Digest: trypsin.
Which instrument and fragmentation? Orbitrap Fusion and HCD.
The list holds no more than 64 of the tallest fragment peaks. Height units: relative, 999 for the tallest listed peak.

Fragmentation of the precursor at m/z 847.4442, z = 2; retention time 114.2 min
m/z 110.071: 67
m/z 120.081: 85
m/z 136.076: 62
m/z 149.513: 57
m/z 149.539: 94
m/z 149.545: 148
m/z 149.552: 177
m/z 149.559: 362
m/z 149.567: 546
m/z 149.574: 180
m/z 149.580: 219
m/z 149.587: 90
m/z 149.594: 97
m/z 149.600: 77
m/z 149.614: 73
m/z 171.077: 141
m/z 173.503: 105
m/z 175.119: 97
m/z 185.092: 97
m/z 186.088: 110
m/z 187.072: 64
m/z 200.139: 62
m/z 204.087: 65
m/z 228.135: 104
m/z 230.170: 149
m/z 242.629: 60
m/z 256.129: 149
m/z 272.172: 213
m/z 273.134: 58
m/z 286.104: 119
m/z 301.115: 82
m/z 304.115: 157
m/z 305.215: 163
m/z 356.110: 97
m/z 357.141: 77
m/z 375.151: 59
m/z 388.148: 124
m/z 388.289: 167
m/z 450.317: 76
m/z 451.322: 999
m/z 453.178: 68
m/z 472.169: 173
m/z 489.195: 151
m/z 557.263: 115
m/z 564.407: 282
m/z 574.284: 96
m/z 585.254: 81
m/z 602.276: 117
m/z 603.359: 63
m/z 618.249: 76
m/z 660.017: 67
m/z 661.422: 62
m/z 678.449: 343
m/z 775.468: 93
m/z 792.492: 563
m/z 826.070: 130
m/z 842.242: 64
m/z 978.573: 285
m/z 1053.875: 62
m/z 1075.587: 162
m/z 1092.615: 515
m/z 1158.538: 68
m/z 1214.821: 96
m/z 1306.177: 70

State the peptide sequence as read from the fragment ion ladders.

Precursor record: m/z 847.4442 | charge 2+ | neutral mass 1692.874 Da.

y series (read from the C-terminus; start 19.018, water plus a proton):
y1 451.322: +432.304 = K(+304.21)
y2 564.407: +113.085 = L/I
y3 678.449: +114.042 = N
y4 792.492: +114.043 = N
y5 978.573: +186.081 = W
y6 1092.615: +114.042 = N
What is left from the last y ion to MH+: 601.27 = residues left unassigned

b series, N-terminal residue first, counted from a proton (1.007):
b ion 304.115: +303.108 = residues left unassigned
b ion 375.151: +71.036 = A
b ion 489.195: +114.044 = N
b ion 602.276: +113.081 = L/I

Combined: <303.108>ANLNWNNLK[TMTpro]. These steps give only the mass of each gap. Any L could be I.

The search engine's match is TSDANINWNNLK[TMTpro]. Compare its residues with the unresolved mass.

303.108 = TSD (calculated 303.107)
The peptide's calculated mass is 1692.876 Da.

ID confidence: 0.99
Matched peaks:
y1 451.322
y2 564.407
y3 678.449
y4 792.492
y5 978.573
y6 1092.615
y7++ 603.359
b3 304.115
b4 375.151
b5 489.195
b6 602.276
y3-NH3 661.422
y4-NH3 775.468
y6-NH3 1075.587
b2-H2O 171.077
b3-H2O 286.104
b4-H2O 357.141
b5-NH3 472.169
b6-NH3 585.254
a6 574.284
int AN 186.088
int DA 187.072
int NI-CO 200.139
int NI 228.135
int DAN 301.115
int SDAN 388.148
tag ion 305.215